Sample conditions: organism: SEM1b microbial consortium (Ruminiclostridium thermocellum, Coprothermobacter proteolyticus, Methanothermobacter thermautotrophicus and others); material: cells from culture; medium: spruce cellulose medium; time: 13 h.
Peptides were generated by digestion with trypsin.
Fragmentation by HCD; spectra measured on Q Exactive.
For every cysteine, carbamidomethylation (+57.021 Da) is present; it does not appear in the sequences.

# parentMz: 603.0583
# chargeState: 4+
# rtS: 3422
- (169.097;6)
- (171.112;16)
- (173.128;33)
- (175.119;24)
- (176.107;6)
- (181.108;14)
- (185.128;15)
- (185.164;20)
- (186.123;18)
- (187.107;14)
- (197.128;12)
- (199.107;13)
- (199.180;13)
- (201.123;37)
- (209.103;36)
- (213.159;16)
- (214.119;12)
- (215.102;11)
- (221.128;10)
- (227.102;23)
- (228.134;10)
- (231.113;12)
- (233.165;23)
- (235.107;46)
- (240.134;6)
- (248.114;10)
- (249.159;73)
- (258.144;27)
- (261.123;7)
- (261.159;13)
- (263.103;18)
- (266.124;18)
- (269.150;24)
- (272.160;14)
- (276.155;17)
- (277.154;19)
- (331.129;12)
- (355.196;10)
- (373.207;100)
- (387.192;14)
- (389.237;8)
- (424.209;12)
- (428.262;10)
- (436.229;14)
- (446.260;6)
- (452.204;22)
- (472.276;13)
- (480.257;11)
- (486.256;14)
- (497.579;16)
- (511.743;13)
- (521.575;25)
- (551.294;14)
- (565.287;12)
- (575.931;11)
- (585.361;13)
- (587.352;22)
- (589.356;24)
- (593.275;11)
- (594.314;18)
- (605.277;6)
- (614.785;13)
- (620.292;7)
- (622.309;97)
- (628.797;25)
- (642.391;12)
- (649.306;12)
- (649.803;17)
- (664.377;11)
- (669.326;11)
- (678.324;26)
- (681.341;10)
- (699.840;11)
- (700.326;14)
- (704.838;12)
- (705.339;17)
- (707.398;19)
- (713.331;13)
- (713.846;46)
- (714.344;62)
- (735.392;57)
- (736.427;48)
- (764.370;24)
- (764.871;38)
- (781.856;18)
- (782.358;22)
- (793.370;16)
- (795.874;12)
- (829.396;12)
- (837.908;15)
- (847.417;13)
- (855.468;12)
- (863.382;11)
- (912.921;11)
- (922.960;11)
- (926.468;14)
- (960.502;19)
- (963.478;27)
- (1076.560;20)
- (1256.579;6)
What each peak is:
mz,ion
276.155,y2 +EK
373.207,y3 +P
187.107,y3^2+
472.276,y4 +V
585.361,y5 +L
593.275,y11^2+
1256.579,y12 +A
628.797,y12^2+
678.324,y13^2+ +V
713.846,y14^2+ +A
764.370,y15^2+ +T
837.908,y16^2+ +F
922.960,y18^2+ +GL
209.103,b2 +HA
266.124,b3 +G
452.204,b4 +W
565.287,b5 +L
622.309,b6 +G
735.392,b7 +L
781.856,b16^2+
863.382,b17^2+ +Y
912.921,b18^2+ +V
258.144,y2-H2O
355.196,y3-H2O
620.292,y12-NH3^2+
669.326,y13-H2O^2+
704.838,y14-H2O^2+
705.339,y14-NH3^2+
829.396,y16-NH3^2+
248.114,b3-H2O
181.108,a2
424.209,a4
594.314,a6
707.398,a7
228.134,internal VAG
272.160,internal TAV
714.344,y14^2+ iso1
764.871,y15^2+ iso1
782.358,b16^2+ iso1
Assignment: HAGWLGLFTAVAGGADYVLVPEK, carrying a potassium ion in place of a proton (+37.956 Da) at an undetermined site
Confidence in the match: very likely
Protein match: 6-phosphofructokinase 1 (Phosphofructokinase 1)(Phosphohexokinase 1) (ATP-PFK) (COPRO5265_0860, B5Y8V1); Location: 176-198; Taxon: Coprothermobacter proteolyticus; Precursor neutral mass: 2408.204 Da